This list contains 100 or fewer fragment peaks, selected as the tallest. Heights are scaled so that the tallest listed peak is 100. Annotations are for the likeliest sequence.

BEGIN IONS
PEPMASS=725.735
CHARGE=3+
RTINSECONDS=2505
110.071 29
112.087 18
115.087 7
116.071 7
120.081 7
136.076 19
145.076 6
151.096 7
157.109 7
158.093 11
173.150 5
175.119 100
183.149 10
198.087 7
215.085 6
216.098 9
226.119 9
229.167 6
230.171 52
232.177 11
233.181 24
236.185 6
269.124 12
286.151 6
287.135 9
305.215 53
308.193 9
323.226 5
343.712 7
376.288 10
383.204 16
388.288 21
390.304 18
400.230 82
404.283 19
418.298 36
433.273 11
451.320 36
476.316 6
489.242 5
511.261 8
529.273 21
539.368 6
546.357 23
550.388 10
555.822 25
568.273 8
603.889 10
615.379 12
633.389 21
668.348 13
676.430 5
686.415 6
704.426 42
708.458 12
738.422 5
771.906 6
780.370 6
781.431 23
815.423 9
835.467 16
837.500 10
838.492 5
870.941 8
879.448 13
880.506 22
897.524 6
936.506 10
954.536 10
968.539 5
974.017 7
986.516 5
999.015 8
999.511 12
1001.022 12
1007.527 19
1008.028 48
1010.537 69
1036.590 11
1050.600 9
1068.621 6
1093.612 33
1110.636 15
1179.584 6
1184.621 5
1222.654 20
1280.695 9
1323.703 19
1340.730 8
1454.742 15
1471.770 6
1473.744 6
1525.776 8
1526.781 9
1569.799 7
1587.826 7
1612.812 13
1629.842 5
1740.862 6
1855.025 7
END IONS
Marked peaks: 175.119 [y1], 400.230 [y3], 529.273 [y4], 897.524 [y7], 1110.636 [y10], 555.822 [y10++], 1340.730 [y12], 1471.770 [y13], 771.906 [y14++], 1629.842 [y15], 815.423 [y15++], 879.448 [y16++], 418.298 [b1], 546.357 [b2], 633.389 [b3], 704.426 [b4], 835.467 [b5], 936.506 [b6], 157.109 [y1-H2O], 158.093 [y1-NH3], 286.151 [y2-NH3], 383.204 [y3-NH3], 511.261 [y4-H2O], 668.348 [y5-NH3], 781.431 [y6-NH3], 880.506 [y7-NH3], 1036.590 [y9-NH3], 1093.612 [y10-NH3], 1222.654 [y11-NH3], 1323.703 [y12-NH3], 1454.742 [y13-NH3], 1525.776 [y14-NH3], 1612.812 [y15-NH3], 1740.862 [y16-NH3], 870.941 [y16-NH3++], 615.379 [b3-H2O], 686.415 [b4-H2O], 390.304 [a1], 676.430 [a4], 198.087 [internal QS-H2O], 216.098 [internal QS], 226.119 [internal PQ], 269.124 [internal QSA-H2O], 287.135 [internal QSA], 112.087 [immonium R-NH3], 305.215 [cleaved tag], 1526.781 [y14-NH3 13C]
Assignment: [+304.2071]-LQSAMTEGGVVLREPQR [very strong, 99%]
Mods: a TMTpro tag on the N-terminus
Molecular formula: C86[13C]7H160N26[15N]2O29S
Theoretical neutral mass: 2174.1802 Da
Intensity explained: 56%
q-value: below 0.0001
Measured neutral mass: 2174.183 Da
Residues whose order the peaks leave open: G8-V10, V11-R13, P15-Q16

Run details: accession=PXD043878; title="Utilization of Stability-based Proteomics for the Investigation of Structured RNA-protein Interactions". organism=Homo sapiens. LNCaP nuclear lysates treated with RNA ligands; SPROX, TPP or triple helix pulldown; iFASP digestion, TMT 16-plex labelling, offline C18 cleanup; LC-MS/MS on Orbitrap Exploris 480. Conditions of this sample: strain: LNCaP; material: nuclear lysate. The proteins had been digested by trypsin. Mass spectrometer: Orbitrap Exploris 480. Fragmentation method: HCD.